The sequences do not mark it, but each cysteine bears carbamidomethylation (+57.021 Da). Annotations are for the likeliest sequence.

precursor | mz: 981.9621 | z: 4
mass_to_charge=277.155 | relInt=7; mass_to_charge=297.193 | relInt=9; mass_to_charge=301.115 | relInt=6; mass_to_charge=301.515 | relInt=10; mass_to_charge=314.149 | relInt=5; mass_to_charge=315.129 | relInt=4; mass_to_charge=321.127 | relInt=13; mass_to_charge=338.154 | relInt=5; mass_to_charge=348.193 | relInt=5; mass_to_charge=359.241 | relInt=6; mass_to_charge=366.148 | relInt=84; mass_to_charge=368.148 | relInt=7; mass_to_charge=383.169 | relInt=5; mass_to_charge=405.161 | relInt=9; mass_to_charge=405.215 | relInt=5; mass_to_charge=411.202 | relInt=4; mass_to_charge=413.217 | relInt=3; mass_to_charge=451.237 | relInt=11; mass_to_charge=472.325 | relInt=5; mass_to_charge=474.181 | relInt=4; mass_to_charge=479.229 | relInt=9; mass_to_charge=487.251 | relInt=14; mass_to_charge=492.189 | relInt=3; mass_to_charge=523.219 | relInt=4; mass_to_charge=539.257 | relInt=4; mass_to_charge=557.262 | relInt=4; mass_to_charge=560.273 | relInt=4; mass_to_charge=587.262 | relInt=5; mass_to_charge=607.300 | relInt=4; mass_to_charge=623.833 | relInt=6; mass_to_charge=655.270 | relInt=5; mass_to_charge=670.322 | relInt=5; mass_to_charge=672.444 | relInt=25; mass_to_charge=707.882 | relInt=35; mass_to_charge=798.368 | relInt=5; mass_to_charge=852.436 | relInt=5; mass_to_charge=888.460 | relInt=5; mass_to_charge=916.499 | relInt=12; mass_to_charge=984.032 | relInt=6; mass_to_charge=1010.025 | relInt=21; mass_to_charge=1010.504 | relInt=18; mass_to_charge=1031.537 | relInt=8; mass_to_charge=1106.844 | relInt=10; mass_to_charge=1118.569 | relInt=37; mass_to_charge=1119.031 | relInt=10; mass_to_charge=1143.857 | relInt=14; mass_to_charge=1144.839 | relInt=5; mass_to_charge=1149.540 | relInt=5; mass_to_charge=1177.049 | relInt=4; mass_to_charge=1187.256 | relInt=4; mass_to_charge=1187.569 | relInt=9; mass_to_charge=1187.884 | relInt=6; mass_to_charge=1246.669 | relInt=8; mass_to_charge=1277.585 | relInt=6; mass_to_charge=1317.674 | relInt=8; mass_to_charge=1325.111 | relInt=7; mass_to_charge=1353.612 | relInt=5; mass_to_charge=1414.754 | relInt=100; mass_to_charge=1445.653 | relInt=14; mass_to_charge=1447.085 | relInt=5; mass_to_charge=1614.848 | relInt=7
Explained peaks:
mz,ion
359.241,y3
472.325,y4
672.444,y6
916.499,y8
1031.537,y9
1118.569,y10
1246.669,y11
623.833,y11^2
1414.754,y13
707.882,y13^2
1614.848,y15
1010.025,y18^2
1325.111,y25^2
1353.612,y26^2
1445.653,y28^2
1106.844,y32^3
1149.540,y33^3
366.148,b3
479.229,b4
607.300,b5
338.154,a3
451.237,a4
277.155,int(YI)
297.193,int(PAK)
301.115,int(GEN)
315.129,int(QGE)
348.193,int(AYI)
405.161,int(CPF)
405.215,int(YIQ)
492.189,int(PFCS)
Peptide call: MAYIQGENKPSGPGSGDGCPFCSIPAKSDEDSLIIAR
Reliability: 90%
Cleavages seen: 16 of 36
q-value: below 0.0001
Residues the ladder does not order: M1-Y3, G6-K9, P10-S11, P13-C19, P20-C22, S23-I24, P25-A26, E30-D31, S32-L33, I35-R37

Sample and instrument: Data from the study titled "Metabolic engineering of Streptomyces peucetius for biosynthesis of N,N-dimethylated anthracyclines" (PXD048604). The sample analysed here came from Streptomyces peucetius subsp. caesius. Peptides were produced with trypsin as the protease. Tandem mass spectra were obtained on Q Exactive HF by means of HCD fragmentation.